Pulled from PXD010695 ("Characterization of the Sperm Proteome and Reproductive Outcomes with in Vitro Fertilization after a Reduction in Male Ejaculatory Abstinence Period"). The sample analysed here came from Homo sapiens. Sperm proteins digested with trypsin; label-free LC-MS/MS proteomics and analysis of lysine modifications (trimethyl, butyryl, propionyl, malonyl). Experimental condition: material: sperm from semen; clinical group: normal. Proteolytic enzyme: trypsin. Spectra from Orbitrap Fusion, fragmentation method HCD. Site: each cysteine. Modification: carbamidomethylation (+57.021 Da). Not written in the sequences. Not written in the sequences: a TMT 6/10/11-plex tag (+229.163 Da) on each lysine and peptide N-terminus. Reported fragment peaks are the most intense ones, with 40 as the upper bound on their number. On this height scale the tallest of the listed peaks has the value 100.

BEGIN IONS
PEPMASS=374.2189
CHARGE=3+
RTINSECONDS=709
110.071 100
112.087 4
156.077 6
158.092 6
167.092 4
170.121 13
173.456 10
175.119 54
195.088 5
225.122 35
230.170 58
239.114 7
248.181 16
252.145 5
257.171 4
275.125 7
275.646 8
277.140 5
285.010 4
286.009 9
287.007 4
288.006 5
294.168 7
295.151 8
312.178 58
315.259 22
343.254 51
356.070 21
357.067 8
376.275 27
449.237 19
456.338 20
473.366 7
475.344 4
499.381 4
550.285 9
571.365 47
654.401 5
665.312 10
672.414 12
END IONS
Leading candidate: LLN(+0.98)THHR - near certain, 99%
Modifications: deamidation on N3; Elemental formula: C46[13C]4H82N15[15N]O13; Calculated mass: 1119.6352 Da; Mass error: -0.3 ppm; Share of listed intensity explained: 77%; Backbone bonds with an ion: 6 of 6; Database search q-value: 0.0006; Source protein: Stromal cell-derived factor 2-like protein 1 (SDF2L1, Q9HCN8); Protein's organism: Homo sapiens; Stretches of unproven order: none
Assignments: y1 (175.119), y2 (312.178), y3 (449.237), y3++ (225.122), y4 (550.285), y4++ (275.646), y5 (665.312), b1 (343.254), b2 (456.338), b3 (571.365), b4 (672.414), y1-NH3 (158.092), y2-H2O (294.168), y2-NH3 (295.151), b4-H2O (654.401), a1 (315.259), int. TH (239.114), int. HH (275.125), immonium H (110.071), immonium R-NH3 (112.087), tag ion (230.170)